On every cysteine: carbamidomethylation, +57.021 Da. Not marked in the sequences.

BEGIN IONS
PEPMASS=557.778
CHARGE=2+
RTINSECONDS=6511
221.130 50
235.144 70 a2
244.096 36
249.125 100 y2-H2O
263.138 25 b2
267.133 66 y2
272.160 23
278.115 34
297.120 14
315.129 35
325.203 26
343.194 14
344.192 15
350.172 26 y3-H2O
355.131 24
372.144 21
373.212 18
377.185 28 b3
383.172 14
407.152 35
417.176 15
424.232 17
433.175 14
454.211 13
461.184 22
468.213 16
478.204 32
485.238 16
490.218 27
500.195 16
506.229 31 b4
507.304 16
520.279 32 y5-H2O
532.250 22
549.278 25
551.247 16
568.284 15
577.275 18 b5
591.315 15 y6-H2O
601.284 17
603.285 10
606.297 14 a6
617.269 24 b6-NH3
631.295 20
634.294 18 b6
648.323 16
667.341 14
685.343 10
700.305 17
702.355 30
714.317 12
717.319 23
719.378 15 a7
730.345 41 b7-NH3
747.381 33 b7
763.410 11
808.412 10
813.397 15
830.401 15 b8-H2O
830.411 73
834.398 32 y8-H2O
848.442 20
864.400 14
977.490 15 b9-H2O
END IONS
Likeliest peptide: VYNEAGLTFT (0.99)
Monoisotopic mass: 1113.5342 Da
Explained intensity: 39%
Cleavages seen: 7 of 9
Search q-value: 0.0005

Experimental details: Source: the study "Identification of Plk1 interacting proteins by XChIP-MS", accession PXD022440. The specimen is from Xenopus laevis. The study asks which chromatin-bound and nuclear proteins interact with Polo-like kinase 1 during unperturbed DNA replication in Xenopus egg extracts. Sperm nuclei replicated in extract for 15 or 60 minutes were cross-linked, their chromatin was sheared, and it was immunoprecipitated with anti-Plk1 or pre-immune control serum before shotgun proteomics. The sample: material: chromatin immunoprecipitate from sperm nuclei replicated in egg extract; extract: formaldehyde cross-linked chromatin immunoprecipitation, in-gel tryptic digest. The proteins had been digested by trypsin. Instrument | TripleTOF 4600.